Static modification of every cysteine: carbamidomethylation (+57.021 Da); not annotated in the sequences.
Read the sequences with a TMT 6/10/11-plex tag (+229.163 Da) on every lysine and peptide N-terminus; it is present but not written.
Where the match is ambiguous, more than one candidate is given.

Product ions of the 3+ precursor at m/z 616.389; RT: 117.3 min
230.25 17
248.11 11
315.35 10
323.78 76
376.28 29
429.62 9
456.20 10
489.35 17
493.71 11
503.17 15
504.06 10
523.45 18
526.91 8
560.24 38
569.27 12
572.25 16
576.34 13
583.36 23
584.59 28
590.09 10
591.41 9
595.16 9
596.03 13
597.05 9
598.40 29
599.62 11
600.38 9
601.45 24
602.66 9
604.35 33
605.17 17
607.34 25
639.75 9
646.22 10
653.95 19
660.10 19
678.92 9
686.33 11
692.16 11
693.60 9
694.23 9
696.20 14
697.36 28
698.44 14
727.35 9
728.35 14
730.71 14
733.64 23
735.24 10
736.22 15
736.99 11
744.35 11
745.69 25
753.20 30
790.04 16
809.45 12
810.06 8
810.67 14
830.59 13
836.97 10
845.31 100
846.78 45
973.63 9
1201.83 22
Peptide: LLLQLYLDNRK (firm, 99%)
Calculated mass: 1846.1446 Da
Intensity explained: 25%
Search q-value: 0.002
Protein: COMM domain-containing protein 2 (COMMD2, Q86X83)
Residues: 98-108
Organism: Homo sapiens
Measured neutral mass: 1846.145 Da
Peak labels:
230.25 17 ?
248.11 11 ?
315.35 10 a(1)
323.78 76 y(3)++
376.28 29 y(1)
429.62 9 ?
456.20 10 b(2)
489.35 17 ?
493.71 11 ?
503.17 15 ?
504.06 10 ?
523.45 18 ?
526.91 8 ?
560.24 38 ?
569.27 12 b(3)
572.25 16 ?
576.34 13 ?
583.36 23 ?
584.59 28 ?
590.09 10 ?
591.41 9 ?
595.16 9 ?
596.03 13 ?
597.05 9 ?
598.40 29 ?
599.62 11 ?
600.38 9 ?
601.45 24 b(8)++
602.66 9 ?
604.35 33 ?
605.17 17 ?
607.34 25 ?
639.75 9 y(8)++
646.22 10 ?
653.95 19 ?
660.10 19 ?
678.92 9 ?
686.33 11 ?
692.16 11 ?
693.60 9 ?
694.23 9 ?
696.20 14 ?
697.36 28 b(4)
698.44 14 b(4) M+1
727.35 9 ?
728.35 14 ?
730.71 14 ?
733.64 23 ?
735.24 10 ?
736.22 15 ?
736.99 11 ?
744.35 11 ?
745.69 25 ?
753.20 30 y(10)++
790.04 16 ?
809.45 12 ?
810.06 8 ?
810.67 14 b(5)
830.59 13 ?
836.97 10 ?
845.31 100 ?
846.78 45 ?
973.63 9 b(6)
1201.83 22 b(8)

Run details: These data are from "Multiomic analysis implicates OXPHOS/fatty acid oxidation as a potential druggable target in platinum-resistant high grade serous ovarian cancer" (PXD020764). The sample derives from Homo sapiens. Paired high grade serous ovarian cancer cell lines taken from three patients before and after acquiring platinum resistance were treated with carboplatin (8 and 24 hours) or vehicle, in biological triplicate, and profiled by multiomics to find pathways linked to resistance. These runs are the acetylome of the cell lines, multiplexed as six TMT-10plex groups, each with a pooled bridge channel. Conditions of this sample: material: cells; health: high grade serous ovarian cancer; extract: acetyl-lysine peptide enrichment (acetylome); multiplexed conditions: cell line pairs (platinum-sensitive and resistant), carboplatin 8 h, 24 h or vehicle, plus bridge channel. Peptides were produced with trypsin as the protease. Tandem mass spectra were obtained on Orbitrap Fusion by means of CID fragmentation. The fragment scans are low resolution (about ±0.5 m/z).